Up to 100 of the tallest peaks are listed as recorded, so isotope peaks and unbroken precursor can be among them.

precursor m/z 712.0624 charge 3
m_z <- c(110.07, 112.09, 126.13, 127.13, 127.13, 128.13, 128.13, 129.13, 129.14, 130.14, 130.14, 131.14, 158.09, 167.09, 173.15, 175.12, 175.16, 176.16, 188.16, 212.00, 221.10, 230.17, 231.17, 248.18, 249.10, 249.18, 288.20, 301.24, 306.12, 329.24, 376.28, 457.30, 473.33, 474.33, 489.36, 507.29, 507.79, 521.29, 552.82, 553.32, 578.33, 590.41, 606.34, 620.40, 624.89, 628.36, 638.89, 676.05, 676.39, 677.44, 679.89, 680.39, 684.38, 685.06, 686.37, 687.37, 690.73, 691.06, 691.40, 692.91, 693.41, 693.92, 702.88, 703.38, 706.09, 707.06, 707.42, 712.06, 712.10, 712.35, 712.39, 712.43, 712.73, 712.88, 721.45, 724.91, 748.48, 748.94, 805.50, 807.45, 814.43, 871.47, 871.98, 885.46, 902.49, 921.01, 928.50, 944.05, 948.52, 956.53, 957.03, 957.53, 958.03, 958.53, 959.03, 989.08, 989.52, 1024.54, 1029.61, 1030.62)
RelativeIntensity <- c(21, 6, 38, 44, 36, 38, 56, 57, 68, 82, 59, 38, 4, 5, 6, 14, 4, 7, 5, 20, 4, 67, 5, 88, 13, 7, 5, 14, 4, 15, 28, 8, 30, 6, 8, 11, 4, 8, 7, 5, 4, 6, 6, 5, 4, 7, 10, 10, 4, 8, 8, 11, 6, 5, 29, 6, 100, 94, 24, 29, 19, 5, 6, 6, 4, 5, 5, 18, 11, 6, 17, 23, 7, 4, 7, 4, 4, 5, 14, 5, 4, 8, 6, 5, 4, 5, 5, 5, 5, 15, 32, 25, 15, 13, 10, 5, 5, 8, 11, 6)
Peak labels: 376.28 (y1 +K(+229.16)), 489.36 (y2 +L), 590.41 (y3 +T), 677.44 (y4 +S), 748.48 (y5 +A), 724.91 (y12^2+), 329.24 (b1 +(+229.16)-V), 457.30 (b2 +Q), 686.37 (b4 +ND), 814.43 (b6 +AG), 885.46 (b7 +A), 521.29 (b8^2+ +R), 1029.61 (y8-64), 680.39 (y11-18^2+), 692.91 (y12-64^2+), 1024.54 (b8-17), 301.24 (a1), 690.73 (parent-64^3+), 712.06 (parent^3+), 112.09 (imm. R-17), 230.17 (tag ion), 126.13 (reporter), 127.13 (reporter), 127.13 (reporter), 128.13 (reporter), 128.13 (reporter), 129.13 (reporter), 129.14 (reporter), 130.14 (reporter), 130.14 (reporter), 131.14 (reporter), 231.17 (tag ion iso1), 687.37 (b4 iso1), 691.06 (parent-64^3+ iso1), 691.40 (parent-64^3+ iso2), 693.41 (y12-64^2+ iso1), 693.92 (y12-64^2+ iso2), 712.39 (parent^3+ iso1), 712.73 (parent^3+ iso2), 1030.62 (y8-64 iso1)
Interpretation: (+229.16)-VQNDAGARPTM(+15.99)ASTLK(+229.16) (0.99)
Cleavages seen: 11 of 15
Species: Synechococcus elongatus
Stretches of unproven order: N3-D4, A5-G6, P9-M11

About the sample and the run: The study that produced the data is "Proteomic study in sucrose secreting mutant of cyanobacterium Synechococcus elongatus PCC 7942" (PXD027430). This sample is of Synechococcus elongatus PCC 7942 = FACHB-805 origin. The protease here was trypsin. The mass spectrometer was Q Exactive HF.